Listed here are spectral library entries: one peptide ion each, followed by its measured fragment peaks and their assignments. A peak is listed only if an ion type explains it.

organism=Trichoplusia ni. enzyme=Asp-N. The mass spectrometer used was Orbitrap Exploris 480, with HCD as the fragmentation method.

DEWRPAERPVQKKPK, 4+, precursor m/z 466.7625
129.102=0.65 "y1-H2O"
130.087=0.04 "y1-NH3"
147.113=0.08 "y1"
159.091=0.12 "immonium W"
217.082=0.61 "a2"
226.155=0.23 "y2-H2O"
244.166=0.41 "y2"
245.077=0.15 "b2"
372.260=0.05 "y3"
426.595=0.06 "y11³⁺"
478.628=0.14 "y12³⁺"
540.655=1.00 "y13³⁺"
555.346=0.06 "y9²⁺"
583.669=0.13 "y14³⁺"
590.863=0.07 "y10²⁺"
630.383=0.04 "y11-H2O²⁺"
639.388=0.17 "y11²⁺"
Confidence: 0.99

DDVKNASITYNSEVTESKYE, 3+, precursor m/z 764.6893
130.050=0.06 "y1-H2O"
136.076=1.00 "immonium Y"
148.061=0.16 "y1"
184.072=0.06 "int. NS-H2O"
198.124=0.10 "int. SK-H2O"
202.083=0.08 "int. NS"
216.134=0.50 "int. SK"
217.082=0.07 "int. SE"
231.061=0.09 "b2"
237.124=0.16 "int. TY-CO"
265.119=0.09 "int. TY"
278.113=0.07 "int. YN"
311.125=0.18 "y2"
318.130=0.08 "int. TES"
330.130=0.09 "b3"
331.127=0.07 "int. NSE"
356.667=0.07 "b7-H2O²⁺"
379.163=0.10 "int. TYN"
417.198=0.08 "int. SEVT"
439.220=0.21 "y3"
463.732=0.09 "b9-H2O²⁺"
472.740=0.11 "b9²⁺"
508.242=0.07 "y4-H2O"
526.251=0.22 "y4"
572.271=0.06 "b5"
643.307=0.17 "b6"
654.811=0.08 "b12²⁺"
655.300=0.19 "y5"
712.329=0.11 "b7-H2O"
730.342=0.21 "b7"
756.341=0.46 "y6"
825.413=0.08 "b8-H2O"
826.402=0.07 "b8-NH3"
843.426=0.19 "b8"
855.412=0.24 "y7"
926.455=0.28 "b9-H2O"
944.474=0.23 "b9"
984.451=0.10 "y8"
1071.481=0.17 "y9"
1089.526=0.07 "b10-H2O"
1107.543=0.07 "b10"
1185.534=0.13 "y10"
1221.578=0.08 "b11"
Confidence: 0.99